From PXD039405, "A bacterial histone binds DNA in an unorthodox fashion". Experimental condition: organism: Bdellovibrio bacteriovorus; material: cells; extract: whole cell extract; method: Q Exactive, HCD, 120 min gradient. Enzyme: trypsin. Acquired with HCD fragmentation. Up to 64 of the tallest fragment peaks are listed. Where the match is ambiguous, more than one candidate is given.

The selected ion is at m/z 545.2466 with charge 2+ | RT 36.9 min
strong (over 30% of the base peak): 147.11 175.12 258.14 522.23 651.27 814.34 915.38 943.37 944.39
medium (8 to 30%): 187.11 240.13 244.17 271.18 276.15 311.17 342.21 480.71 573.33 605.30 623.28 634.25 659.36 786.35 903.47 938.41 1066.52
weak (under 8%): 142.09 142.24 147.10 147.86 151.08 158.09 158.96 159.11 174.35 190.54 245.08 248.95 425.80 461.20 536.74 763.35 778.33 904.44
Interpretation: RSYDEYEK
ID confidence: 95%
Runners-up: none
Elemental formula: C47H68N12O18 | Matched intensity: 57% | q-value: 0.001 | Organism: Bdellovibrio bacteriovorus | Measured neutral mass: 1088.479 Da
Assignments: {"y1": 147.11, "internal DE": 245.08, "y2-H2O": 258.14, "y2": 276.15, "b4": 522.23, "a5": 623.28, "b5-NH3": 634.25, "b5": 651.27, "a6": 786.35, "b6": 814.34, "a7": 915.38, "b7": 943.37}